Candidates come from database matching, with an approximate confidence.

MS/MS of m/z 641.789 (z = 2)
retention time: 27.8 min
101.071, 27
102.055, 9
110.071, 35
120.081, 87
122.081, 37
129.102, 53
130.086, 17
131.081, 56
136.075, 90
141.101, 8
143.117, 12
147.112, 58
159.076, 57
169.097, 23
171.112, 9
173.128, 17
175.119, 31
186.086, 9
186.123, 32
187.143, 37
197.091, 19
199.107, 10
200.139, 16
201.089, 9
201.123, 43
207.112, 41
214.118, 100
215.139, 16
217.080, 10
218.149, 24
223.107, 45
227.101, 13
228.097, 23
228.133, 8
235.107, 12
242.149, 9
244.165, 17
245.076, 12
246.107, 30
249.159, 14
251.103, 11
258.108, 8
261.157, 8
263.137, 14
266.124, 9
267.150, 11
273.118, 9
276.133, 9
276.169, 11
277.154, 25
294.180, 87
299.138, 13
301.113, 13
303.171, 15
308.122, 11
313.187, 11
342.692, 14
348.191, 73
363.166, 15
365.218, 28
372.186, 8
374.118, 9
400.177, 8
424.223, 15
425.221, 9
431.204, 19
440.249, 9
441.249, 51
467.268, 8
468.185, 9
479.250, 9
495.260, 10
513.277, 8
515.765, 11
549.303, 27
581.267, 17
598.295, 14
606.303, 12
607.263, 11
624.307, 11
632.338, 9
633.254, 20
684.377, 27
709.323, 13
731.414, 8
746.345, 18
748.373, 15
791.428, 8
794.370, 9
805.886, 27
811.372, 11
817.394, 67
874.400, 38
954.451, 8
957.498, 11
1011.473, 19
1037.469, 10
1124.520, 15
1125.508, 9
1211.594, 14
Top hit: SASYGALSDHQF
P(correct): 0.99
Modifications: none; Chemical formula: C56H79N15O20; Calculated mass: 1281.5626 Da; Intensity explained: 28%; Measured neutral mass: 1281.563 Da
Assigned peaks: 136.075 [immonium Y]; 120.081 [immonium F]; 817.394 [y7]; 159.076 [b2]; 131.081 [a2]; 874.400 [y8]; 110.071 [immonium H]; 246.107 [b3]; 101.071 [immonium Q]; 228.097 [b3-H2O]; 633.254 [y5]; 431.204 [y3]; 746.345 [y6]; 308.122 [SYG internal]; 1037.469 [y9]; 276.133 [y2-H2O]; 468.185 [SDHQ internal]; 242.149 [GAL internal]

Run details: Sample organism: Arabidopsis thaliana. Sample conditions: material: anthers; time: flower stage 12-15; genotype: wild type; extract: anti-FLAG immunoprecipitation. Digestion protease: trypsin. How were the spectra acquired? On LTQ, using HCD.